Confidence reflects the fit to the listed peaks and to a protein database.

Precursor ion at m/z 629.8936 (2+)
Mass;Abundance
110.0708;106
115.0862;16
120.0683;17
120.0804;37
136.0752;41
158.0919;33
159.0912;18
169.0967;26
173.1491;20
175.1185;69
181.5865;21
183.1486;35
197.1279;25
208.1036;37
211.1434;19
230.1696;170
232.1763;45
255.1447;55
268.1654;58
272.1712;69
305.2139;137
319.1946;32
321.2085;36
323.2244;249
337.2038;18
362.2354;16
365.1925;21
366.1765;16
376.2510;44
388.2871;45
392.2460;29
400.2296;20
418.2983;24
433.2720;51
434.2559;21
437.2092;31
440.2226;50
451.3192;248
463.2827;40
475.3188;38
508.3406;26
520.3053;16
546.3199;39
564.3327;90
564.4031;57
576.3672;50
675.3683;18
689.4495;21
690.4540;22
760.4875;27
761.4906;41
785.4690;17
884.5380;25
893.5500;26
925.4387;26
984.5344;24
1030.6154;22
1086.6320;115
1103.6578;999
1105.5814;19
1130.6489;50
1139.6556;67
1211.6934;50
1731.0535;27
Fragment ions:
y1-NH3 158.09
y1 175.12
y2-NH3 255.14
y2 272.17
intact tag 305.21
b1 376.25
y3 400.23
b2 475.32
b3 576.37
b4 689.45
b5 760.49
First choice: [+304.2071]-AVTLAVQPR (fairly confident)
Modifications: a TMTpro tag on the N-terminus
Chemical formula: C50[13C]7H100N14[15N]2O15
Mass error: -0.2 ppm
Share of listed intensity explained: 14%
From protein: B-TFIID TATA-box binding protein associated factor 1 (Btaf1, E9QAE3)
Location: 744-752
Protein's organism: Mus musculus
Precursor neutral mass: 1257.773 Da
Order not shown by the fragments: none

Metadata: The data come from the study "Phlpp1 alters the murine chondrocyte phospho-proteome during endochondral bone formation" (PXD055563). The sample is from Mus musculus. Cell lysis in SDS/TEAB, S-trap trypsin digestion, TMTpro labelling, basic pH fractionation into 12 concatenated fractions; part analysed as total proteome, rest Fe-NTA phosphopeptide enriched; nanoLC C18 120 min gradient, Orbitrap Eclipse DDA. Sample conditions: material: chondrocytes; extract: total protein (unenriched); fraction: 10. Peptides were generated by digestion with trypsin.